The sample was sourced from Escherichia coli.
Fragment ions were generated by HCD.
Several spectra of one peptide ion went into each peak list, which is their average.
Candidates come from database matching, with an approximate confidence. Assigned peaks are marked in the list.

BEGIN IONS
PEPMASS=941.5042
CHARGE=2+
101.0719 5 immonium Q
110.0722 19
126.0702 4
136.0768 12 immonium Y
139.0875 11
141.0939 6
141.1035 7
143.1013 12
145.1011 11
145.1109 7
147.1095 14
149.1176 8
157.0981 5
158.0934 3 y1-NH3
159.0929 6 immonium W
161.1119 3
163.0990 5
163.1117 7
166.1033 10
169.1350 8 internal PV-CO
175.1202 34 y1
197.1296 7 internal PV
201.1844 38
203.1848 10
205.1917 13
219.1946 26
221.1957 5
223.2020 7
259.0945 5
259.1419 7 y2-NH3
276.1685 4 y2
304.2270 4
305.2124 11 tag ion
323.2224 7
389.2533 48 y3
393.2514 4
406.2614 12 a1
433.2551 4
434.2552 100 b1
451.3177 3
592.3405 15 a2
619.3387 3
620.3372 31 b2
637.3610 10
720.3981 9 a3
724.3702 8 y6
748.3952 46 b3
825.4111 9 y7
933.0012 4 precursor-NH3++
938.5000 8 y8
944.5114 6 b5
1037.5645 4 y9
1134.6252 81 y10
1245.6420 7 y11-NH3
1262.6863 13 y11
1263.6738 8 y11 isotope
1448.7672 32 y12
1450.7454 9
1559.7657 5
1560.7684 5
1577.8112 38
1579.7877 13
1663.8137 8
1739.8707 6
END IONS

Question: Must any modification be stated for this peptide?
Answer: Yes. What should be reported: an iTRAQ 8-plex tag on the N-terminus.

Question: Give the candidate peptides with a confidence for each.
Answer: [iTRAQ8plex]-EWQPVLTYGDLTR
Confidence: 0.99
Not ruled out: nothing close